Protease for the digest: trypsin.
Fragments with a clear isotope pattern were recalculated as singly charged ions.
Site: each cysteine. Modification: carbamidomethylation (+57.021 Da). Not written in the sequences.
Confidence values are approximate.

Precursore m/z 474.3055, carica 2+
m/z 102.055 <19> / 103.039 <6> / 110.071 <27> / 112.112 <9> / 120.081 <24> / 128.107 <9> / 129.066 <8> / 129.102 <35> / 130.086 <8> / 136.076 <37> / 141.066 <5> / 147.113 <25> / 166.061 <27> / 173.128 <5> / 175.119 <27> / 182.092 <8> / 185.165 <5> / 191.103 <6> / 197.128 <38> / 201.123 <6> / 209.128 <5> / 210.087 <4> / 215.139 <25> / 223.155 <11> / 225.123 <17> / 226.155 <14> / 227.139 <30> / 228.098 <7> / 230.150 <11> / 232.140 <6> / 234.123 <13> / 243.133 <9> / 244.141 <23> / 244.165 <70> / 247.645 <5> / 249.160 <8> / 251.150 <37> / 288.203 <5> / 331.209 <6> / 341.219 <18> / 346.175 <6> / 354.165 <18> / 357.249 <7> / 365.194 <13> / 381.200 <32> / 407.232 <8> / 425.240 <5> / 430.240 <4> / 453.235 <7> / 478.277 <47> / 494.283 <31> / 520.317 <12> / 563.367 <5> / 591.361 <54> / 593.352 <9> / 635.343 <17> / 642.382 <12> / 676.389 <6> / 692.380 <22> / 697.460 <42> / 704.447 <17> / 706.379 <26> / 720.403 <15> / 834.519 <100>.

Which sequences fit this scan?
IQVLHLPK
Conf.: strong

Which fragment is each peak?
imm. H (110.071); y1-H2O (129.102); y1-NH3 (130.086); y1 (147.113); b2-NH3 (225.123); y2-H2O (226.155); y2-NH3 (227.139); y2 (244.165); b3 (341.219); y3 (357.249); internal-QVLH (478.277); a5 (563.367); b5 (591.361); b6 (704.447); y7 (834.519)

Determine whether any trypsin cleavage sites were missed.
No missed cleavages.

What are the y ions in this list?
y1, y2, y3 and y7.

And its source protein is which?
Uncharacterized protein LOC104223821 (LOC104223821, A0A1U7WHA5, Nicotiana sylvestris), residues 130 to 137 (shared; other genes: 1).